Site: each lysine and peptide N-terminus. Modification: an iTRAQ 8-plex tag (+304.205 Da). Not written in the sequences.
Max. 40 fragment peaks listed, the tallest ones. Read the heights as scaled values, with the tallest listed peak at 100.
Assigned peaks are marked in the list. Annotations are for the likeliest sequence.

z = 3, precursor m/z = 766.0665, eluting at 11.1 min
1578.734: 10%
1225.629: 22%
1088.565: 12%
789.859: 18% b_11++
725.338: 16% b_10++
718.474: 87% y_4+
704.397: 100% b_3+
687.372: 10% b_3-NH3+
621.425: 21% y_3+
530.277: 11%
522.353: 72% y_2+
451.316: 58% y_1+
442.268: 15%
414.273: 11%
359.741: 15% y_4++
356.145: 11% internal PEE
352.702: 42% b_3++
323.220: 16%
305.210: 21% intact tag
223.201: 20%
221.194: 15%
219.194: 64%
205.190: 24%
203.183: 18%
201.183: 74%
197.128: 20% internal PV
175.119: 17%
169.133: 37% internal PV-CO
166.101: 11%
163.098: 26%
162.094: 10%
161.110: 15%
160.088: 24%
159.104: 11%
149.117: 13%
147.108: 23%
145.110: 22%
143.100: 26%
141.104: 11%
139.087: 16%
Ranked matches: {"RQDPEESSSEEPVAK": "99%"}
Modified residues: only the fixed ones; Elemental formula: C82[13C]14H158N26[15N]2O36; Calculated monoisotopic mass: 2295.1804 Da; Precursor mass error: -1.2 ppm; Intensity explained: 50%; Residues whose order the peaks leave open: R1-D3, P4-E10

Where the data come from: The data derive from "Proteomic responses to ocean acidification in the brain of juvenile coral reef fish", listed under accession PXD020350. The sample was sourced from Acanthochromis polyacanthus. Sample conditions: material: whole brain; time: juvenile, 5 weeks old; extract: protein, tryptic peptides, SCX fractionated; mixed channels: control and elevated CO2 (short-term, long-term, inter-generational) for sensitive and tolerant parental phenotypes. enzyme=trypsin. For these measurements the instrument was Q Exactive HF.